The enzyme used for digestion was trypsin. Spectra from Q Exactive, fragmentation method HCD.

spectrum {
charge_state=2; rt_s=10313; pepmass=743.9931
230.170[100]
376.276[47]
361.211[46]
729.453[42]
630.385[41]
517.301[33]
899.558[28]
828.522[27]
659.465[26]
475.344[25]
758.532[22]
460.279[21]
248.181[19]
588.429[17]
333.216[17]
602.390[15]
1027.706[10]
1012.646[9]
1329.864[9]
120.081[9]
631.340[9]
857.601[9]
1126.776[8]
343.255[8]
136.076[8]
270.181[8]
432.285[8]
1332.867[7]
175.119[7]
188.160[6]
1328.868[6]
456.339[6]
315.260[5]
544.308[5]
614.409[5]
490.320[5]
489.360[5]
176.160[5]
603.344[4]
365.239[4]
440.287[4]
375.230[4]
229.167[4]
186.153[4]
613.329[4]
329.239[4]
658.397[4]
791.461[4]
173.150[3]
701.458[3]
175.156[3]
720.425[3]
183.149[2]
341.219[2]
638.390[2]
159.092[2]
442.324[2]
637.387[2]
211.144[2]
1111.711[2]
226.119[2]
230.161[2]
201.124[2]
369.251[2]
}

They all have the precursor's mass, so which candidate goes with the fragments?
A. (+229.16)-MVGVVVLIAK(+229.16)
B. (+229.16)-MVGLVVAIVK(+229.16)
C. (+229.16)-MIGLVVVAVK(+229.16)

Choose B, (+229.16)-MVGLVVAIVK(+229.16). Per candidate, the matched b and y ions number 7 for A, 17 for B and 6 for C.

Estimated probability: 0.99
Assignments: whole tag = 230.170 | internal VGL = 270.181 | a1 = 333.216 | b1 = 361.211 | internal VGLV = 369.251 | y1 = 376.276 | a2 = 432.285 | b2 = 460.279 | y2 = 475.344 | b3 = 517.301 | y3 = 588.429 | a4 = 602.390 | b4 = 630.385 | y4 = 659.465 | a5 = 701.458 | b5 = 729.453 | y5 = 758.532 | b6 = 828.522 | y6 = 857.601 | b7 = 899.558 | b8 = 1012.646 | y8 = 1027.706 | b9 = 1111.711 | y9 = 1126.776